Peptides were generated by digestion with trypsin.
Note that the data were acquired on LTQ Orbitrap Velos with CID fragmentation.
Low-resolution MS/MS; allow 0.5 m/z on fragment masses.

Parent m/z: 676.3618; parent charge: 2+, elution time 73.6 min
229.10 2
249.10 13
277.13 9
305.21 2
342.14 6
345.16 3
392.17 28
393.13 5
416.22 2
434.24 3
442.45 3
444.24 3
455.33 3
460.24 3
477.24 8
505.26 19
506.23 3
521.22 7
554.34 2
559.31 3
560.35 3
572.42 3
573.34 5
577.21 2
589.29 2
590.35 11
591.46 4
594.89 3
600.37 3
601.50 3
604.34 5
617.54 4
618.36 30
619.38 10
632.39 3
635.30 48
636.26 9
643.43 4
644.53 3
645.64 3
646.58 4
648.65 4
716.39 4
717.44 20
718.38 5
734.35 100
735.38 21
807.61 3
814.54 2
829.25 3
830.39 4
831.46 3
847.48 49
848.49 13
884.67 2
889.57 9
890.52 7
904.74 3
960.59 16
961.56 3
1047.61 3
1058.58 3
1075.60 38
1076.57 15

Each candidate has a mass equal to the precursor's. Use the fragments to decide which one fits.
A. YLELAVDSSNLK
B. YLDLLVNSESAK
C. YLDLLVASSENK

Answer: B
Counting the matched b and y ions gives 4 for A, 16 for B and 12 for C.

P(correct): 99%
Matched peaks: {"a2": 249.10, "b2": 277.13, "y3": 305.21, "b3": 392.17, "b3 isotope": 393.13, "y4-H2O": 416.22, "y4": 434.24, "a4": 477.24, "b4": 505.26, "b4 isotope": 506.23, "y5": 521.22, "a5": 590.35, "b5-H2O": 600.37, "b5": 618.36, "b5 isotope": 619.38, "y6": 635.30, "y6 isotope": 636.26, "y7-H2O": 716.39, "b6": 717.44, "b6 isotope": 718.38, "y7": 734.35, "y7 isotope": 735.38, "y8-NH3": 830.39, "b7": 831.46, "y8": 847.48, "y8 isotope": 848.49, "y9": 960.59, "y9 isotope": 961.56, "b9": 1047.61, "y10-NH3": 1058.58, "y10": 1075.60, "y10 isotope": 1076.57}